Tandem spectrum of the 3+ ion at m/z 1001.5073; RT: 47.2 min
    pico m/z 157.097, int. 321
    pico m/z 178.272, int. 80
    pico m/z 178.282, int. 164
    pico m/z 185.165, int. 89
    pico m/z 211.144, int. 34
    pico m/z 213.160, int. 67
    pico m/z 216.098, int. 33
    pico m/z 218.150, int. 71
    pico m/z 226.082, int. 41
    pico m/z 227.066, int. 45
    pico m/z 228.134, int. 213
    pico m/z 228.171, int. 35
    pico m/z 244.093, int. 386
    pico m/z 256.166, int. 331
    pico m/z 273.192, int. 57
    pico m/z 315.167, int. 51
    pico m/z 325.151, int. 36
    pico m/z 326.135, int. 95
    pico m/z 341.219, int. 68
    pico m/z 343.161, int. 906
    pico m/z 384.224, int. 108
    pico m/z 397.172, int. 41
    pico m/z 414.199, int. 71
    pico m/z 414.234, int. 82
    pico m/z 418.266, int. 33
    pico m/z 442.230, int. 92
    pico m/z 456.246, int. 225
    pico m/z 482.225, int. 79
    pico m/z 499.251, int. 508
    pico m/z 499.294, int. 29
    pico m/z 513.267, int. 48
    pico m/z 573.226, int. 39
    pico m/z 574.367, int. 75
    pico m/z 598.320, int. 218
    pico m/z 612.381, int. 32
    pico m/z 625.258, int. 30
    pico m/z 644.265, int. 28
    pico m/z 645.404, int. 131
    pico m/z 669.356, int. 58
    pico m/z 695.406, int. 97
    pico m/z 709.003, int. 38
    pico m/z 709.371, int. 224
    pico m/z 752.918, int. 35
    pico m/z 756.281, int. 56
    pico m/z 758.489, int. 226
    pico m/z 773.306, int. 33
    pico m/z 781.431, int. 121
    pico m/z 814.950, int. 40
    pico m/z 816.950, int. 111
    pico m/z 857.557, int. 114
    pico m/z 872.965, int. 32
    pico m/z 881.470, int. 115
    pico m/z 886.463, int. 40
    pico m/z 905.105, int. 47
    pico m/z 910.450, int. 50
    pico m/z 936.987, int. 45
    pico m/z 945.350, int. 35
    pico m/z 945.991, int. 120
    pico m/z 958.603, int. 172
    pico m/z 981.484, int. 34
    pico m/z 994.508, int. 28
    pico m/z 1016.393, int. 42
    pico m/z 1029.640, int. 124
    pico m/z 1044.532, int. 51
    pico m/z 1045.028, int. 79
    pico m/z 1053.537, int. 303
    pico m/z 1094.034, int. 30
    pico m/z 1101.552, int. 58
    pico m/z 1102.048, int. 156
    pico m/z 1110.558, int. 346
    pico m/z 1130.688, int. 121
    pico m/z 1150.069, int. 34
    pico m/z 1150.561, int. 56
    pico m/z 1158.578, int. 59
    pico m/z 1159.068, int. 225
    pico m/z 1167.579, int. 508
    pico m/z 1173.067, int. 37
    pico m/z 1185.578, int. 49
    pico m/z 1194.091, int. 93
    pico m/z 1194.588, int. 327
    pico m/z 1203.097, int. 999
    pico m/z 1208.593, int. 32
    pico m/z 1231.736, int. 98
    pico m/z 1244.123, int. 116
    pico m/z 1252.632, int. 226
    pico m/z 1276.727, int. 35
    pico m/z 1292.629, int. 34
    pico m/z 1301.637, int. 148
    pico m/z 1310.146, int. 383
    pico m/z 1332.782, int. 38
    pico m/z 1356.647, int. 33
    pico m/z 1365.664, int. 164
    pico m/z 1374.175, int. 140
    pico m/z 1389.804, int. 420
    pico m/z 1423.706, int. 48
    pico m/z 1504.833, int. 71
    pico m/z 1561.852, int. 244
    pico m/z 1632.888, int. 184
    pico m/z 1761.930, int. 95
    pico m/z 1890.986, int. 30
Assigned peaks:
157.097 → b1
185.165 → internal VL-28
213.160 → internal VL
216.098 → internal NT
218.150 → y2
228.134 → internal VQ
228.171 → a2
244.093 → internal QD
256.166 → b2
343.161 → internal VQD
384.224 → b3
414.199 → internal QDVA
418.266 → y4
442.230 → internal VQDV
482.225 → b4-17
499.251 → b4
574.367 → y5
598.320 → b5
645.404 → y6
669.356 → b6
695.406 → y14(2+)
752.918 → y15(2+)
758.489 → y7
781.431 → y16(2+)
816.950 → y17(2+)
857.557 → y8
872.965 → y18-17(2+)
881.470 → y18(2+)
936.987 → y19-18(2+)
945.991 → y19(2+)
958.603 → y9
994.508 → y20-17(2+)
1029.640 → y10
1044.532 → y21-18(2+)
1045.028 → y21-17(2+)
1053.537 → y21(2+)
1101.552 → y22-18(2+)
1102.048 → y22-17(2+)
1110.558 → y22(2+)
1130.688 → y11
1158.578 → y23-18(2+)
1159.068 → y23-17(2+)
1167.579 → y23(2+)
1194.091 → y24-18(2+)
1194.588 → y24-17(2+)
1203.097 → y24(2+)
1231.736 → y12
1244.123 → y25-17(2+)
1252.632 → y25(2+)
1301.637 → y26-17(2+)
1310.146 → y26(2+)
1332.782 → y13
1365.664 → y27-17(2+)
1374.175 → y27(2+)
1389.804 → y14
1423.706 → y28(2+)
1504.833 → y15
1561.852 → y16
1632.888 → y17
1761.930 → y18
1890.986 → y19
Match: (carb)-LVQDVANNTNEEAGDGTTTATVLARSIAK
Match confidence: high, 85%
PTMs: carbamylation on the N-terminus
Monoisotopic mass: 3001.4952 Da
Explained intensity: 83%
Backbone bonds with an ion: 25 of 28

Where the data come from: The study's record names Homo sapiens and Mus musculus. Experimental condition: genotype: JMJD5 wild type. Protease used: trypsin. Peptides were fragmented with HCD and the spectra were recorded on Orbitrap Fusion Lumos.